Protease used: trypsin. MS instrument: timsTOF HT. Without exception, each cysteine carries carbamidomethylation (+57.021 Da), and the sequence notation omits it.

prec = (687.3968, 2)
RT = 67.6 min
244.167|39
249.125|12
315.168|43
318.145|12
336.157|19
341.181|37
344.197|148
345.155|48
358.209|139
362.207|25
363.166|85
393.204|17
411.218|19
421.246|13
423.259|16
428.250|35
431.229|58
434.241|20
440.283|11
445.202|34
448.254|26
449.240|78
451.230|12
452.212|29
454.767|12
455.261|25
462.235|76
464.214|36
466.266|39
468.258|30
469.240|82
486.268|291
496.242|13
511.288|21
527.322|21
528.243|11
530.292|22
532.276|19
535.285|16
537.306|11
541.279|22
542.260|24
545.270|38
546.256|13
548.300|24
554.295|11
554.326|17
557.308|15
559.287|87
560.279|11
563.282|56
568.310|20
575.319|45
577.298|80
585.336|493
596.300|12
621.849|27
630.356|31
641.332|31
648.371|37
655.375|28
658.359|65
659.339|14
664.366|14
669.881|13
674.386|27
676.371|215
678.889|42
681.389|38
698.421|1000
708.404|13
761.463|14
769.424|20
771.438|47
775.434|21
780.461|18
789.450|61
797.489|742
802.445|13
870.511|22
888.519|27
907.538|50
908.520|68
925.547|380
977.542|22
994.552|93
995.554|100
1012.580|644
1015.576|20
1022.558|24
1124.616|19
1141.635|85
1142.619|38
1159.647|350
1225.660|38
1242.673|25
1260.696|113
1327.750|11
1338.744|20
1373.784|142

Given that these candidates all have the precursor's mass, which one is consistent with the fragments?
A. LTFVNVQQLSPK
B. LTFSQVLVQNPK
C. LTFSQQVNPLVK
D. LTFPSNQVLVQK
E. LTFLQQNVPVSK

Selected: B, LTFSQVLVQNPK. For the b and y ions, the match counts are 8 for A, 16 for B, 8 for C, 4 for D and 5 for E.

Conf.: 0.99
What each peak is: y(6)+ 698.42; y(7)+ 797.49; y(9)+ 1012.58; y(5)+ 585.34; y(8)+ 925.55; y(10)+ 1159.65; y(4)+ 486.27; b(6)+ 676.37; b(3)-H2O+ 344.20; prec+ 1373.78; y(3)+ 358.21; y(11)+ 1260.70; y(9)-NH3+ 995.55; b(5)-H2O+ 559.29; int(FSQ) 363.17; y(10)-H2O+ 1141.64; y(4)-NH3+ 469.24; b(5)+ 577.30; b(4)+ 449.24; int(FSQV) 462.24; y(8)-NH3+ 908.52; b(6)-H2O+ 658.36; b(7)+ 789.45; b(4)-H2O+ 431.23; int(FSQ-H2O) 345.16; b(7)-H2O+ 771.44; int(SQV) 315.17; y(2)+ 244.17; y(10)-NH3+ 1142.62; y(6)-NH3+ 681.39; y(3)-NH3+ 341.18; a(6)+ 648.37; int(TFSQ) 464.21; int(SQVL) 428.25; y(4)-H2O+ 468.26; b(8)+ 888.52; y(11)-H2O++ 621.85; int(LVQN) 455.26; b(3)+ 362.21; b(8)-H2O+ 870.51; y(5)-NH3+ 568.31; int(TFS) 336.16; y(7)-NH3+ 780.46; b(6)-NH3+ 659.34; a(4)+ 421.25; int(TF) 249.13; int(TFS-H2O) 318.15; y(8)-NH3++ 454.77